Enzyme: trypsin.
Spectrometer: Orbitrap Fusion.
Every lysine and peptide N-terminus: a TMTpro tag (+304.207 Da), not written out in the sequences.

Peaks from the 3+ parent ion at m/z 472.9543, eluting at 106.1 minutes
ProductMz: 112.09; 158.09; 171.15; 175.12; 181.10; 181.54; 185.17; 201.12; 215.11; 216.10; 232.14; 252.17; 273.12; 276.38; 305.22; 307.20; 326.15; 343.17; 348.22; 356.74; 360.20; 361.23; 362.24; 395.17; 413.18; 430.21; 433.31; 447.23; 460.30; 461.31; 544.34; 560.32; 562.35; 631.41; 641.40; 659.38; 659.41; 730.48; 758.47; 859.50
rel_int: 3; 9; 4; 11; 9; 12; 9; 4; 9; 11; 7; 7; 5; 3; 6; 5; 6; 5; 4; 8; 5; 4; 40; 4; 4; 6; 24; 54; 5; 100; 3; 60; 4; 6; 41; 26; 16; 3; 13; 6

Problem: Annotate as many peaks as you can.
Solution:
175.12,y_1 +R
232.14,y_2 +G
360.20,y_3 +Q
447.23,y_4 +S
560.32,y_5 +I
659.38,y_6 +V
859.50,y_8 +TV
362.24,b_1 +G
461.31,b_2 +V
659.41,b_4 +PT
158.09,y_1-NH3
215.11,y_2-NH3
343.17,y_3-NH3
430.21,y_4-NH3
641.40,b_4-H2O
433.31,a_2
631.41,a_4
201.12,int TV
216.10,int SQ
273.12,int SQG
112.09,imm(R-NH3)
305.22,tag ion

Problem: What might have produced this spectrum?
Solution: GVPTVVISQGR, probability 0.99

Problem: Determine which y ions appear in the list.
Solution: y1, y2, y3, y4, y5, y6 and y8.

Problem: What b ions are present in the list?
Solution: b1, b2 and b4.

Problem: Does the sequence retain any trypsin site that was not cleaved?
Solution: The peptide contains none.

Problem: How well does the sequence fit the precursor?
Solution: Error -0.7 ppm vs. calculated m/z 472.9546.